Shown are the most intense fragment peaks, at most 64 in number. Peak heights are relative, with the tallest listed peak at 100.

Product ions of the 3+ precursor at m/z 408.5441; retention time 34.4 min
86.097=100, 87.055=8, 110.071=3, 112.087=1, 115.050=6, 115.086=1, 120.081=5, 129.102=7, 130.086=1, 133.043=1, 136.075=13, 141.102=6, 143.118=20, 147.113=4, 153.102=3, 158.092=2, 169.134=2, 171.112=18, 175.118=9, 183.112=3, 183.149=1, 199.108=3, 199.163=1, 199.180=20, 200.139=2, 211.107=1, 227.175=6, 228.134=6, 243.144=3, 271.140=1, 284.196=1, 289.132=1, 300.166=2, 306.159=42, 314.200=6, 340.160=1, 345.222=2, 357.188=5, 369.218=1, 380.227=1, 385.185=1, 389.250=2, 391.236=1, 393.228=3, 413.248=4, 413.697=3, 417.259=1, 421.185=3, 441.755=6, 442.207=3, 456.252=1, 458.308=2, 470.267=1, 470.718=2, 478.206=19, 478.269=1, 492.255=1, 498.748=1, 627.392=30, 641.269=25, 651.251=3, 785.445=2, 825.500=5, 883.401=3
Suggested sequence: ILNK(gg)YGDMR, confident, 99%
Modifications: a diglycine remnant of ubiquitin on K4 | Chemical formula: C52H86N16O16S | Calculated mass: 1222.6128 Da | Precursor error: -1.9 ppm | Backbone bonds with an ion: 7 of 8 | Order not shown by the fragments: none
Annotation: imm(L/I) 86.097; imm(N) 87.055; imm(R-NH3) 112.087; imm(Y) 136.075; y1-NH3 158.092; y1 175.118; a2 199.180; internal-LN-CO 200.139; b2 227.175; internal-LN 228.134; y2-NH3 289.132; y2 306.159; internal-NK(gg) 357.188; y3 421.185; y6 2+ 442.207; internal-LNK(gg) 470.267; y4 478.206; y5 641.269; y6 883.401

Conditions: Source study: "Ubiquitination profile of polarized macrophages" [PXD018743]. Biological source: Mus musculus. Recorded for this sample: material: macrophages; treatment: vehicle (PBS); extract: K-ε-GG ubiquitin remnant peptide enrichment. The digest was prepared with trypsin. How were the spectra acquired? On Q Exactive, using HCD.